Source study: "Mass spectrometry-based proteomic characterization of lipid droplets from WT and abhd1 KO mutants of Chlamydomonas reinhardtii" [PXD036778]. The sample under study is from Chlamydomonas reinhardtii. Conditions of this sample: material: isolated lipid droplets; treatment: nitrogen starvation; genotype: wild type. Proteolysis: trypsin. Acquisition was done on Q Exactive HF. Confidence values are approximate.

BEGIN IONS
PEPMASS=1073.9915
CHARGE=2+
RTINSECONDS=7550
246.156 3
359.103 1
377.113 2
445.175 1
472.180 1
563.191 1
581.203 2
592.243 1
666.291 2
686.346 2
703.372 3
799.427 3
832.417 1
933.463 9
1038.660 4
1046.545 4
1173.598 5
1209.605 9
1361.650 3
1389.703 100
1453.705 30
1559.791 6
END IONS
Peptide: C(cam)SEFGIPM(ox)YITETGIADAR (very high, 99%)
Chemical formula: C92H143N23O32S2
Theoretical neutral mass: 2145.9711 Da
Protein's organism: Chlamydomonas reinhardtii
Annotated peaks: 1389.703 [y13-CH4SO], 1453.705 [y13], 1209.605 [y11], 933.463 [y9], 1046.545 [y10], 703.372 [y7], 246.156 [y2], 377.113 [b3], 581.203 [b5], 686.346 [y7-NH3], 359.103 [b3-H2O], 832.417 [y8], 563.191 [b5-H2O]